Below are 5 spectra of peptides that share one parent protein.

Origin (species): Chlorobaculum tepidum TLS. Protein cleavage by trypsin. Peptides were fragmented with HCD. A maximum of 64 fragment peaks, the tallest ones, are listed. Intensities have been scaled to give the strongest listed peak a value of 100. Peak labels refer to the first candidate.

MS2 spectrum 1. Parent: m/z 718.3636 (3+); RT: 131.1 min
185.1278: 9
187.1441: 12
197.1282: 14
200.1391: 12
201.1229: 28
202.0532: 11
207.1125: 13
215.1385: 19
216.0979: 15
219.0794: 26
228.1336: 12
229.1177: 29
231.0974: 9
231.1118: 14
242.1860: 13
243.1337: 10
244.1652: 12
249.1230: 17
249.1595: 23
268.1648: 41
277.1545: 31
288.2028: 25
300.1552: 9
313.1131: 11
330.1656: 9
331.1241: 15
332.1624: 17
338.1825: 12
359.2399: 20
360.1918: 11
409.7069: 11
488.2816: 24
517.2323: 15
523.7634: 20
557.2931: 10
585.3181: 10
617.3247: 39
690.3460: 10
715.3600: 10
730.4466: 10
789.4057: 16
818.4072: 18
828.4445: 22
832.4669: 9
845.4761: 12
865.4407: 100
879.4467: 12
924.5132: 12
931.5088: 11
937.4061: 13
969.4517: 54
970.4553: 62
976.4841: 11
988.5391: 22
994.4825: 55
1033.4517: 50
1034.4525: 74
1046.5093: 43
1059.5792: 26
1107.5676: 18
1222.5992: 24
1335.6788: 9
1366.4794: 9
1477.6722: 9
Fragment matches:
| m/z | ion |
|---|---|
| 288.2028 | y2 +IR |
| 359.2399 | y3 +A |
| 488.2816 | y4 +E |
| 617.3247 | y5 +E |
| 865.4407 | y7 +FT |
| 994.4825 | y8 +E |
| 1107.5676 | y9 +L |
| 1222.5992 | y10 +D |
| 1335.6788 | y11 +I |
| 219.0794 | b2 +AM[+15.9949] |
| 332.1624 | b3 +L |
| 690.3460 | b6 +KTE |
| 818.4072 | b7 +Q |
| 409.7069 | b7^2+ |
| 1046.5093 | b9 +ID |
| 523.7634 | b9^2+ |
| 268.1648 | b3-64 |
Top hit: AM[+15.9949]LKTEQIDLEFTEEAIR
Match confidence: high, 99%

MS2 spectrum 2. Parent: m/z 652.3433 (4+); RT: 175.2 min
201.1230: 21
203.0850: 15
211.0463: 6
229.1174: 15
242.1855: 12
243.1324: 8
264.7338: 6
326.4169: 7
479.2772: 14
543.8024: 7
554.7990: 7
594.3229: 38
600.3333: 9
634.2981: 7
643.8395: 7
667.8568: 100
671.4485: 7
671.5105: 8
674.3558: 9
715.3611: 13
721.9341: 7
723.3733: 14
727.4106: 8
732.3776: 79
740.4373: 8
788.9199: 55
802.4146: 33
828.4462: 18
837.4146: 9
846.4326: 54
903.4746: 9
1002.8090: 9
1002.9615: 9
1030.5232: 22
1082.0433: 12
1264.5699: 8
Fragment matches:
| m/z | ion |
|---|---|
| 479.2772 | y8^2+ |
| 543.8024 | y9^2+ +E |
| 594.3229 | y10^2+ +T |
| 667.8568 | y11^2+ +F |
| 732.3776 | y12^2+ +E |
| 788.9199 | y13^2+ +L |
| 846.4326 | y14^2+ +D |
| 1082.0433 | y18^2+ |
| 203.0850 | b2 +AM |
| 674.3558 | b6 |
| 802.4146 | b7 +Q |
| 1030.5232 | b9 +ID |
| 740.4373 | y6-17 |
| 723.3733 | y12-18^2+ |
| 201.1230 | ID-28 internal |
| 229.1174 | ID internal |
| 242.1855 | LK internal |
| 243.1324 | LE internal |
Top hit: AMLKTEQIDLEFTEEAIREIAR
Match confidence: high, 99%

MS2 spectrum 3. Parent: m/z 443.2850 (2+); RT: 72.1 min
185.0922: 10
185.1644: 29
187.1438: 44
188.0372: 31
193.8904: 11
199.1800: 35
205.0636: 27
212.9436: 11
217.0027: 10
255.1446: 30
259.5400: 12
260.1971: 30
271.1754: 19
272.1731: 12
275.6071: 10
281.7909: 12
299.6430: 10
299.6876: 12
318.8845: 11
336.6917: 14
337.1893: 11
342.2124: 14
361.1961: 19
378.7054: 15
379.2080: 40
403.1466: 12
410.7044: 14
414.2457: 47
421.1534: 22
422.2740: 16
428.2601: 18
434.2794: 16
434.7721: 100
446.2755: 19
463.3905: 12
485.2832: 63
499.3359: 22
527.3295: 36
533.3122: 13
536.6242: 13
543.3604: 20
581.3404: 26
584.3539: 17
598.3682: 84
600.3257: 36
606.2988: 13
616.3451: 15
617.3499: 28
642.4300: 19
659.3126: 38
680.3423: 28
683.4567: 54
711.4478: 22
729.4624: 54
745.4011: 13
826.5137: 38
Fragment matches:
| m/z | ion |
|---|---|
| 543.3604 | y5 |
| 642.4300 | y6 +V |
| 729.4624 | y7 +S |
| 414.2457 | b4 |
| 527.3295 | b5 +I |
| 598.3682 | b6 +A |
| 299.6876 | b6^2+ |
| 711.4478 | b7 +L |
| 271.1754 | y2-17 |
| 342.2124 | y3-17 |
| 581.3404 | b6-17 |
| 499.3359 | a5 |
| 683.4567 | a7 |
| 434.2794 | precursor-18^2+ |
| 434.7721 | precursor-17^2+ |
Top hit: RSVAIALR
Match confidence: high, 99%
Probably co-isolated: QLHPTPAVGGVPR, charge 3, m/z 443.59; its peaks: y2 272.1731, b3 379.2080, y4 428.2601, y5 485.2832, y6 584.3539, b7 745.4011

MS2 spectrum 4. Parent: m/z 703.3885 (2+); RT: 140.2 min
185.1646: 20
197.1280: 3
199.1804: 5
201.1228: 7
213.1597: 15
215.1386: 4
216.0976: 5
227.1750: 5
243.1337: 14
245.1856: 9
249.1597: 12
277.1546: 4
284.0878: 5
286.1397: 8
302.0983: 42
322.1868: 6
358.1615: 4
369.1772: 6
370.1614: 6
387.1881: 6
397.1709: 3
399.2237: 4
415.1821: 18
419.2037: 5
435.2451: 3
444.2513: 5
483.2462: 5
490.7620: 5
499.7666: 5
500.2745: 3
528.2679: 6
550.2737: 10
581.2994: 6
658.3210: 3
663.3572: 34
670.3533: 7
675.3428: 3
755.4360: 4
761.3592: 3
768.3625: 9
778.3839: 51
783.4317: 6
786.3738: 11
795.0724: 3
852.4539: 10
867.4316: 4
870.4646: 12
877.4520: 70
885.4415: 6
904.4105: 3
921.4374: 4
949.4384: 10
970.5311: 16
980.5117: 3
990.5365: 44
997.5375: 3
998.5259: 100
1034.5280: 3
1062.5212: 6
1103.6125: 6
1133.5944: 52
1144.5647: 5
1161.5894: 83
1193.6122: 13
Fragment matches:
| m/z | ion |
|---|---|
| 245.1856 | y2 +IL |
| 1193.6122 | y10 |
| 213.1597 | b2 +LV |
| 399.2237 | b4 +AD |
| 670.3533 | b6 +RD |
| 783.4317 | b7 +L |
| 870.4646 | b8 +S |
| 998.5259 | b9 +Q |
| 499.7666 | b9^2+ |
| 1161.5894 | b10 +Y |
| 581.2994 | b10^2+ |
| 227.1750 | y2-18 |
| 852.4539 | b8-18 |
| 980.5117 | b9-18 |
| 490.7620 | b9-18^2+ |
| 1144.5647 | b10-17 |
| 185.1646 | a2 |
| 755.4360 | a7 |
| 970.5311 | a9 |
| 1133.5944 | a10 |
| 201.1228 | LS internal |
| 216.0976 | SQ internal |
| 249.1597 | YI-28 internal |
| 277.1546 | YI internal |
| 286.1397 | VAD internal |
Top hit: LVADRDLSQYIL
Match confidence: high, 99%
Probably co-isolated: GDELLVDINNFR, charge 2, m/z 702.86; its peaks: b3 302.0983, y2 322.1868, b4 415.1821, b5 528.2679, y4 550.2737, y5 663.3572, y6 778.3839, y7 877.4520, y8 990.5365, y9 1103.6125

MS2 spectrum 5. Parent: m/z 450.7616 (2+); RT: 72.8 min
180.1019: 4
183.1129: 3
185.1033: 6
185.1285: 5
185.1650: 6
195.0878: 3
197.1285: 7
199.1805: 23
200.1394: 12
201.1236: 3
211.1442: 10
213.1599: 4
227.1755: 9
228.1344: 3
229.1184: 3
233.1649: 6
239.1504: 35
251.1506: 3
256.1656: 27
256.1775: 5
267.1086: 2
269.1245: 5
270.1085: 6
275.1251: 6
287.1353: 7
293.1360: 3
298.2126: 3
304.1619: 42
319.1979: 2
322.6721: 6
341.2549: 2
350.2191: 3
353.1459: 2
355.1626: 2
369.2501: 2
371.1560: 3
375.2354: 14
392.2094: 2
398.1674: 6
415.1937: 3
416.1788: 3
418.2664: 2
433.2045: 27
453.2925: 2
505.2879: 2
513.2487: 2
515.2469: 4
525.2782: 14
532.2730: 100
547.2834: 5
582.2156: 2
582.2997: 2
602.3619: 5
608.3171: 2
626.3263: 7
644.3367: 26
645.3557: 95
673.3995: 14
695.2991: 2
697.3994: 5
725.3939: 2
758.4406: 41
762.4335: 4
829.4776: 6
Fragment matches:
| m/z | ion |
|---|---|
| 304.1619 | y2 +ER |
| 433.2045 | y3 +E |
| 532.2730 | y4 +V |
| 645.3557 | y5 +L |
| 758.4406 | y6 +L |
| 829.4776 | y7 +A |
| 256.1656 | b3 +AAL |
| 369.2501 | b4 +L |
| 287.1353 | y2-17 |
| 415.1937 | y3-18 |
| 416.1788 | y3-17 |
| 515.2469 | y4-17 |
| 341.2549 | a4 |
| 185.1285 | AL internal |
| 185.1650 | LV-28 internal |
| 199.1805 | LL-28 internal |
| 201.1236 | VE-28 internal |
| 213.1599 | LV internal |
| 227.1755 | LL internal |
| 229.1184 | VE internal |
| 298.2126 | ALL internal |
Top hit: AALLVEER
Match confidence: high, 99%

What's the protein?
ATP-dependent protease ATPase subunit HslU (hslU, Q8KD63).

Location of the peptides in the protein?
RSVAIALR (41-48), AALLVEER (139-146), AMLKTEQIDLEFTEEAIR (400-417), AMLKTEQIDLEFTEEAIREIAR (400-421), LVADRDLSQYIL (480-491).

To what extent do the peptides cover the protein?
Coverage = 50/491 residues = 10%.